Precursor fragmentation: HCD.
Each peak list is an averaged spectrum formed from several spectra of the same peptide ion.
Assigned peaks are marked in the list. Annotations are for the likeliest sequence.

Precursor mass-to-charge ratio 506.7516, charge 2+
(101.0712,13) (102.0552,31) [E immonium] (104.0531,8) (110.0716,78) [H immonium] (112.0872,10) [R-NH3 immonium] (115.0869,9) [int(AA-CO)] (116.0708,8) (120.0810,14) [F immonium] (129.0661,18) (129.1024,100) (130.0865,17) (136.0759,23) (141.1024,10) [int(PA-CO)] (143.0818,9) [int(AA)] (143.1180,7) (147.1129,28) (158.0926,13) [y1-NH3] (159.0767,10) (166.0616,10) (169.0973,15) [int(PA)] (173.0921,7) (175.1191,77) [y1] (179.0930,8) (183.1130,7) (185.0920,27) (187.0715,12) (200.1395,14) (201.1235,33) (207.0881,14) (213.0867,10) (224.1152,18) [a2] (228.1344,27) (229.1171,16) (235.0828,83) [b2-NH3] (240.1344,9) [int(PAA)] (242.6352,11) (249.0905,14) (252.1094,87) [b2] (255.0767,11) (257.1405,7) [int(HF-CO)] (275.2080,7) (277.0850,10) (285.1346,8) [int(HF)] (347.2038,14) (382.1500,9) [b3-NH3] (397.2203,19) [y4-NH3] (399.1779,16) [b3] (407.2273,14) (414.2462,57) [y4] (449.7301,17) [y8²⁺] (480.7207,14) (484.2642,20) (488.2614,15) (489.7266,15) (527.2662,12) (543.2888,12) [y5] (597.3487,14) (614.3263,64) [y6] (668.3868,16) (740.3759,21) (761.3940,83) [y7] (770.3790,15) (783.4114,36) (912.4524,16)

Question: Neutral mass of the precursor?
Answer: The expression (m/z − 1.00728) × 2 evaluates to 1011.489 Da.

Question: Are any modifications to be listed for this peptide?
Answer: Nope.

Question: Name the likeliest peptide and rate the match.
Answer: {"NHFAEPAAR": "99%"}

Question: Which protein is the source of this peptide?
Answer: DNA mismatch repair protein MutL (mutL, P23367), residues 361 to 369.

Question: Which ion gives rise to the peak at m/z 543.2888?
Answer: The signal at m/z 543.2888 corresponds to y5, namely the last 5 residues (EPAAR), charge 1+.

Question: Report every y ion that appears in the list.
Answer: y1, y4, y5, y6, y7 and y8.